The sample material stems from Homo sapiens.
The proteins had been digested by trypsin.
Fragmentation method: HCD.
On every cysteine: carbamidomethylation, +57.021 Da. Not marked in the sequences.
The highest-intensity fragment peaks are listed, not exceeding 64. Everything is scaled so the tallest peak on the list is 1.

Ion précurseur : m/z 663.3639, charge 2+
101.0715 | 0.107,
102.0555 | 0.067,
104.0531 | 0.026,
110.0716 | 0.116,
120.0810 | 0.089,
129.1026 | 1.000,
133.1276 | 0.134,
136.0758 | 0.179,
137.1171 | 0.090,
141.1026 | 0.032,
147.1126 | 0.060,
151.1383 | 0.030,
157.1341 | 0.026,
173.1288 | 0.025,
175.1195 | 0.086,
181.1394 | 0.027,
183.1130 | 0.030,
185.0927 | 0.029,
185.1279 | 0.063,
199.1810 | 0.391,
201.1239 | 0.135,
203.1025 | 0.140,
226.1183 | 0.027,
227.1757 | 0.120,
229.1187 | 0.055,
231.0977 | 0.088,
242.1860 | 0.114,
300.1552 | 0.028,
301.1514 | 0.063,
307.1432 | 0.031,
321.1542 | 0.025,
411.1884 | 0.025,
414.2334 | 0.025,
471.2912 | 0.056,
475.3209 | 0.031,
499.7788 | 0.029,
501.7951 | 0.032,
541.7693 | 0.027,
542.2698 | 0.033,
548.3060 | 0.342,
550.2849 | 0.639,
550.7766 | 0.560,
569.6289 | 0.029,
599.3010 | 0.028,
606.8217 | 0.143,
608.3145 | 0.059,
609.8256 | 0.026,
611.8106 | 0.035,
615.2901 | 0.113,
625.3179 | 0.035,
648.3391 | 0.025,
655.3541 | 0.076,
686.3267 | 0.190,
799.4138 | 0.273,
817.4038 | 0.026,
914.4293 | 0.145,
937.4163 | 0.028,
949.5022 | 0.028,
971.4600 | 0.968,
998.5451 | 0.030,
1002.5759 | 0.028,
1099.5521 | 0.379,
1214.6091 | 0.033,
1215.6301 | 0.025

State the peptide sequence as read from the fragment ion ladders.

Precursor m/z = 663.3639, charge = 2+, neutral mass = 1324.713 Da.

Series: y; read from: C-terminus; start: water plus a proton (19.018):
y1 175.1195: +156.1017 = R
y(n) 615.2901: +440.1706 = a gap that this step does not resolve
y(n) 686.3267: +71.0366 = A
y(n) 799.4138: +113.0871 = L/I
y(n) 914.4293: +115.0155 = D
y(n) 971.4600: +57.0307 = G
y(n) 1099.5521: +128.0921 = K
Interval from the last y ion to the full peptide (MH+): 226.17 = a gap consistent with L/I + L/I

Reading, N- to C-terminus: (226.17 Da)KGDLA(440.1706 Da)R (unresolved stretches are given as masses). Read L as L or I.

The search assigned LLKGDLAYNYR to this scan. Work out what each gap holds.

226.17 = LL (calculated 226.168)
440.1706 = YNY (calculated 440.170)
Whole peptide: calculated 1324.714 Da, measured 1324.713.

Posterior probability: 99%
Fragment matches: Imm-Y (136.08); internal LA-CO (157.13); y1 (175.12); internal LA (185.13); a2 (199.18); internal DL-CO (201.12); b2 (227.18); internal DL (229.12); internal LK (242.19); internal DLA (300.16); internal KGD (301.15); y2-NH3 (321.15); internal LKGD (414.23); y9-NH3^2 (541.77); y9-NH3^2 iso1 (542.27); y9^2 (550.28); y10^2 (606.82); y4 (615.29); y5 (686.33); y6 (799.41); y7 (914.43); y8 (971.46); y9 (1099.55)